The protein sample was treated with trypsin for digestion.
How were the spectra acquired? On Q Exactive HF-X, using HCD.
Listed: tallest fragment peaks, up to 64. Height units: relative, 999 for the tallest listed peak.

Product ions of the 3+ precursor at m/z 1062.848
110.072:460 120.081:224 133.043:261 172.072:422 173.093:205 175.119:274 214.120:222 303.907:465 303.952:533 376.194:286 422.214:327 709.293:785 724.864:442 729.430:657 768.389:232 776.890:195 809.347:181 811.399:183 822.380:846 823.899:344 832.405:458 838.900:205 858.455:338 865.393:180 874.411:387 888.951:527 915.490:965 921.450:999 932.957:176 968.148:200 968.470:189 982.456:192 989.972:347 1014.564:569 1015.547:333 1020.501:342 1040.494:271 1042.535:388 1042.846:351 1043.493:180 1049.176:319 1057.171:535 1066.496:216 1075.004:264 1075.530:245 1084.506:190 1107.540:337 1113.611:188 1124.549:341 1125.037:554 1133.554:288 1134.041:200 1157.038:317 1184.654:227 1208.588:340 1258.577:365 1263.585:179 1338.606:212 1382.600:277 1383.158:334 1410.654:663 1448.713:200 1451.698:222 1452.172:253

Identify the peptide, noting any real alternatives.
[Carbamyl]-QIHEEEIRELQSQISDTSVVLSMDNSR (fairly high, 85%)

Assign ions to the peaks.
921.450 is y8+, 822.380 is y7+, 709.293 is y6+, 1410.654 is y13+, 1125.037 is b19-NH3++, 1057.171 is precursor-NH3+++, 888.951 is b14++, 110.072 is immonium H, 832.405 is b13++, 724.864 is b11++, 172.072 is b1+, 989.972 is b16++, 823.899 is b13-NH3++, 1020.501 is y9+, 1124.549 is b19-H2O++, 1208.588 is y11+, 1107.540 is y10+, 1383.158 is y24++, 422.214 is b3+, 1133.554 is b19++, 376.194 is y3+, 175.119 is y1+, 1040.494 is b17++, 1075.004 is b18-H2O++, 768.389 is b12++, 1451.698 is y25++, 1448.713 is b11+, 809.347 is b6+

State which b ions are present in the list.
b1, b3, b6, b11, b12, b13, b14, b16, b17 and b19.

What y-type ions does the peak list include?
y1, y3, y6, y7, y8, y9, y10, y11, y13, y24 and y25.

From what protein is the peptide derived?
Keratin, type II cytoskeletal 8 (Krt8, P11679), residues 232 to 258.

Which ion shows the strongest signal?
Assignment for m/z 921.450: y8+, i.e. the last 8 residues (VLSMDNSR), charge 1+.